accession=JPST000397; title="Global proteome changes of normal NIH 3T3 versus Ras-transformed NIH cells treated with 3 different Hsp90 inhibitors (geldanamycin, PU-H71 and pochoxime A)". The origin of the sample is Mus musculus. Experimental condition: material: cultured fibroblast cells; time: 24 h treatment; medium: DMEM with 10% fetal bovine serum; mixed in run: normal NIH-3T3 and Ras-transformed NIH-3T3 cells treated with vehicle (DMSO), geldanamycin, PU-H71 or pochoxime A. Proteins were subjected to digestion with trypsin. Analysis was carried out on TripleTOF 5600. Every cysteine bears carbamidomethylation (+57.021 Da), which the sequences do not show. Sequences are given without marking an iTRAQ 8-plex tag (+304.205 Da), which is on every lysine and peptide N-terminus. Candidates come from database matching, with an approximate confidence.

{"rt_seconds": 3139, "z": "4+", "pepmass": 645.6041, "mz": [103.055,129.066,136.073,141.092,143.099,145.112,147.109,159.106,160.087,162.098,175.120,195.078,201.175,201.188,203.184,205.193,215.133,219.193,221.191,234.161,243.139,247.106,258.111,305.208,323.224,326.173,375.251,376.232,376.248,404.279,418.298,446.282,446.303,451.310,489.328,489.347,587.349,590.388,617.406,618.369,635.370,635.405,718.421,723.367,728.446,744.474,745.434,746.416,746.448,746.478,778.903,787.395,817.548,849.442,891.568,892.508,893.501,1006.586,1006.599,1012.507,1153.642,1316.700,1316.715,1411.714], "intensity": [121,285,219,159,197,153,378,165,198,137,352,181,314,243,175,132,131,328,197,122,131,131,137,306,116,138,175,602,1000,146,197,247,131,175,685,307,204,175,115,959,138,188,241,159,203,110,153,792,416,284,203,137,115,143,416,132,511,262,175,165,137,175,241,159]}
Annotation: 175.120 -> y1; 891.568 -> y5; 446.282 -> y5^2; 1006.599 -> y6; 1153.642 -> y7; 1316.715 -> y8; 376.248 -> b1; 489.328 -> b2; 618.369 -> b3; 746.448 -> b4; 893.501 -> b5; 1006.586 -> b6; 778.903 -> y10-NH3^2; 590.388 -> a3; 136.073 -> immonium Y
Candidates: {"ALEQFLQEYFDGNLKR": "secure, 99%"}
Modified residues: only the fixed ones
Elemental formula: C104[13C]14H183N29[15N]2O33
Theoretical neutral mass: 2578.4005 Da
Mass error: -5.1 ppm
Intensity explained: 38%
Neutral mass: 2578.387 Da
Order not shown by the fragments: Q7-E8, G12-K15